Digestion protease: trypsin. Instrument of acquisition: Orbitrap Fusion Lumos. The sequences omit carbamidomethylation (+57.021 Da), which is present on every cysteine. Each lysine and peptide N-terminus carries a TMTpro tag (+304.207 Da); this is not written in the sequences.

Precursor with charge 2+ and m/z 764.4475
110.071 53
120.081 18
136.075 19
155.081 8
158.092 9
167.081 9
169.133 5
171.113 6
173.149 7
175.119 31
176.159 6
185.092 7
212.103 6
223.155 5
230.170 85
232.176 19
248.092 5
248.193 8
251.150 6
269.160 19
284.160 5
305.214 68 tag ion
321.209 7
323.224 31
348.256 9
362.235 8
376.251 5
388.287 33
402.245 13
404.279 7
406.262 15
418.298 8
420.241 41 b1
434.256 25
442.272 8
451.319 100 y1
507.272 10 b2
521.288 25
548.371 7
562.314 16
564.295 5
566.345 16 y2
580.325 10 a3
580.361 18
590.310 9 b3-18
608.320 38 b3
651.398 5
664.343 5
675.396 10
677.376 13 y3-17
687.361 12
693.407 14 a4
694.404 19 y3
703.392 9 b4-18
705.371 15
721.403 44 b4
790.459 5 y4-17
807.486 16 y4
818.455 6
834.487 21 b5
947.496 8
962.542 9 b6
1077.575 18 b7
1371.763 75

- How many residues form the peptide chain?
  Residues: 8.

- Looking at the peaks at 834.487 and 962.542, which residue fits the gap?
  For a gap of 128.055, the match is glutamine (Q), with residue mass 128.059.

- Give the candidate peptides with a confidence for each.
  1. DSTLLQDK: high

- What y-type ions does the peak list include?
  y1, y2, y3 and y4.

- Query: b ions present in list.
  b1, b2, b3, b4, b5, b6 and b7.